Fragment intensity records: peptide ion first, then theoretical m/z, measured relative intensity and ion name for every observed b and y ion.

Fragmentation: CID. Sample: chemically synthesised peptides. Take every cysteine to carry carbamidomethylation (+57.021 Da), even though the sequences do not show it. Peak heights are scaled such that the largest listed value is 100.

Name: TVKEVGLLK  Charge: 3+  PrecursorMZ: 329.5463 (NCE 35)
147.113 4 y1
165.113 1 b3++
187.144 4 y3++
201.123 20 b2
215.655 8 y4++
229.634 2 b4++
260.197 21 y2
265.189 58 y5++
279.168 6 b5++
307.679 5 b6++
329.710 1 y6++
364.221 3 b7++
373.281 13 y3
393.758 100 y7++
420.763 1 b8++
430.302 40 y4
443.292 24 y8++
458.261 6 b4
529.371 2 y5
557.329 5 b5
614.351 5 b6
658.413 2 y6
727.435 1 b7

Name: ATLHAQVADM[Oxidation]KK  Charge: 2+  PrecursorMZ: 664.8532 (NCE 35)
275.208 12 y2
286.176 1 b3
311.669 1 b6++
361.203 1 b7++
418.221 1 y7++
422.243 66 y3
423.235 46 b4
453.739 1 y8++
494.272 41 b5
522.269 95 y9++
527.753 1 b10++
537.270 23 y4
578.811 43 y10++
591.800 12 b11++
608.307 35 y5
622.331 46 b6
629.335 17 y11++
707.376 30 y6
721.399 38 b7
792.436 24 b8
835.434 32 y7
906.471 72 y8
907.463 100 b9
1043.530 17 y9
1054.499 20 b10
1156.614 2 y10
1182.594 14 b11

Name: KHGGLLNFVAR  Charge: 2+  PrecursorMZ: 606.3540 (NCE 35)
175.119 1 y1
246.156 1 y2
247.148 1 b5++
266.161 3 b2
323.183 1 b3
345.224 1 y3
360.214 1 y6++
380.204 1 b4
434.245 1 b8++
445.266 1 y8++
492.293 1 y4
493.288 1 b5
519.298 1 b10++
542.307 100 y10++
606.336 1 y5
606.372 1 b6
719.420 4 y6
720.415 2 b7
832.504 1 y7
867.484 1 b8
889.525 6 y8
946.547 23 y9
966.552 1 b9
1037.589 1 b10
1083.606 11 y10

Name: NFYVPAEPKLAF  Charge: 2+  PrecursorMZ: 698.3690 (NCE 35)
237.123 1 y2
262.119 5 b2
350.207 1 y3
388.221 1 y7++
425.182 54 b3
436.747 1 y8++
478.302 1 y4
486.282 1 y9++
524.250 38 b4
575.355 10 y5
580.311 3 b10++
615.830 26 b11++
621.303 1 b5
641.348 1 y11++
692.340 1 b6
704.398 1 y6
775.435 2 y7
821.383 6 b7
872.488 100 y8
918.436 1 b8
971.556 11 y9
1046.531 1 b9
1134.619 3 y10
1159.615 2 b10
1230.652 2 b11
1281.688 1 y11

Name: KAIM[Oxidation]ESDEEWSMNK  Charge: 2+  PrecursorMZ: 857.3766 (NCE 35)
261.156 27 y2
313.223 21 b3
392.196 10 y3
396.184 27 b7++
460.259 4 b4
462.200 10 y7++
479.228 60 y4
525.226 13 b9++
563.229 8 y9++
589.301 10 b5
618.266 4 b10++
665.308 83 y5
676.333 13 b6
701.268 19 y11++
727.302 36 b12++
784.324 16 b13++
791.360 65 b7
793.329 64 y13++
794.350 56 y6
920.403 19 b8
923.393 79 y7
1038.420 29 y8
1049.446 73 b9
1125.452 74 y9
1235.525 61 b10
1254.494 62 y10
1322.557 32 b11
1401.530 100 y11
1453.597 63 b12
1514.614 57 y12
1567.640 30 b13
1585.651 58 y13

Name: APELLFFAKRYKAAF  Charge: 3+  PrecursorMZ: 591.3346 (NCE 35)
166.086 1 y1
169.097 1 b2
237.123 1 y2
298.140 5 b3
300.163 1 y5++
308.160 1 y3
378.214 1 y6++
411.224 4 b4
436.255 1 y4
442.261 1 y7++
477.780 3 y8++
509.292 1 b9++
524.308 4 b5
551.314 5 y9++
599.319 1 y5
624.848 38 y10++
668.874 1 b11++
671.376 1 b6
681.390 26 y11++
732.922 4 b12++
737.932 51 y12++
755.420 1 y6
768.440 4 b13++
802.453 100 y13++
803.959 44 b14++
818.445 1 b7
850.980 17 y14++
883.515 1 y7
889.482 1 b8
954.552 1 y8
1017.577 1 b9
1101.620 1 y9
1248.689 1 y10
1361.773 1 y11

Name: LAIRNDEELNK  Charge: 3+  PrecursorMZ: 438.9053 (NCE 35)
131.081 1 y2++
147.113 1 y1
185.128 8 b2
227.660 1 b4++
252.145 1 y4++
261.156 1 y2
284.682 1 b5++
298.213 1 b3
316.666 1 y5++
342.195 1 b6++
374.180 3 y6++
374.240 3 y3
406.717 3 b7++
431.201 1 y7++
454.314 1 b4
471.238 1 b8++
503.282 4 y4
509.252 5 y8++
527.780 1 b9++
565.794 100 y9++
568.357 1 b5
584.801 1 b10++
601.312 25 y10++
632.325 2 y5
683.383 1 b6
747.352 1 y6
812.426 1 b7
861.395 1 y7
941.469 1 b8
1054.553 1 b9

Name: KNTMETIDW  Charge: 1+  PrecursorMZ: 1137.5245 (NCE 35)
320.124 1 y2
344.193 2 b3
433.208 1 y3
475.233 3 b4
534.256 1 y4
604.276 10 b5
663.298 1 y5
705.324 7 b6
794.339 1 y6
818.408 57 b7
895.387 1 y7
933.435 100 b8
1009.430 2 y8

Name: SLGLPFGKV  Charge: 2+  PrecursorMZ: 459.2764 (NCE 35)
201.123 17 b2
246.181 1 y2
258.145 19 b3
274.166 1 y5++
303.203 4 y3
330.708 1 y6++
359.218 2 y7++
371.229 51 b4
400.737 22 b8++
415.760 2 y8++
450.271 43 y4
468.282 2 b5
547.324 100 y5
615.350 7 b6
660.408 3 y6
672.372 2 b7
717.429 55 y7
800.466 18 b8
830.513 1 y8

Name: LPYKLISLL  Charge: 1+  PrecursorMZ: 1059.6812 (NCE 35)
332.218 1 y3
374.207 1 b3
445.302 1 y4
502.302 6 b4
558.386 1 y5
615.386 10 b5
686.481 4 y6
728.471 32 b6
815.503 17 b7
849.544 2 y7
928.587 100 b8
946.597 2 y8

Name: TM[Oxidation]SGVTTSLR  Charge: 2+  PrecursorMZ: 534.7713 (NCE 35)
175.119 3 y1
249.090 25 b2
288.203 2 y2
289.169 1 y5++
336.122 7 b3
367.214 1 y7++
375.235 11 y3
393.144 3 b4
476.283 17 y4
484.247 8 y9++
492.212 14 b5
577.330 44 y5
593.260 2 b6
676.399 9 y6
694.308 1 b7
733.420 21 y7
781.340 1 b8
820.452 100 y8
894.424 1 b9
967.488 1 y9

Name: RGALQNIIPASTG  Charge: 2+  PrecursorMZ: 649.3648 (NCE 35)
214.130 1 b2
264.119 2 y3
285.167 1 b3
335.156 1 y4
377.222 1 b7++
398.251 1 b4
432.209 74 y5
482.290 1 b9++
517.809 5 b10++
526.310 1 b5
545.293 9 y6
561.325 7 b11++
611.849 6 b12++
640.353 5 b6
658.377 1 y7
753.437 11 b7
772.420 1 y8
866.521 100 b8
900.479 1 y9
963.573 1 b9
1013.563 1 y10
1034.611 5 b10
1084.600 1 y11
1121.643 3 b11

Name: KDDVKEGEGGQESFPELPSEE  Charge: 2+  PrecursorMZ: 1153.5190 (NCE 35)
359.156 3 b3
364.135 1 y3
458.225 3 b4
461.188 55 y4
508.238 1 b10++
572.267 1 b11++
574.272 16 y5
586.320 4 b5
680.305 1 b13++
703.314 1 y6
715.362 3 b6
753.839 1 b14++
772.384 2 b7
800.367 62 y7
802.365 2 b15++
866.887 4 b16++
901.426 15 b8
923.429 25 b17++
947.436 12 y8
958.448 4 b9
971.955 6 b18++
974.445 1 y18++
1015.469 10 b10
1015.471 10 b19++
1031.958 5 y19++
1034.468 5 y9
1079.992 32 b20++
1089.471 3 y20++
1143.528 5 b11
1163.510 1 y10
1272.570 18 b12
1291.569 1 y11
1348.590 2 y12
1359.602 13 b13
1405.612 6 y13
1506.671 100 b14
1534.654 1 y14
1591.676 7 y15
1603.724 3 b15
1720.718 3 y16
1732.766 17 b16
1845.850 70 b17
1848.813 5 y17
1947.882 12 y18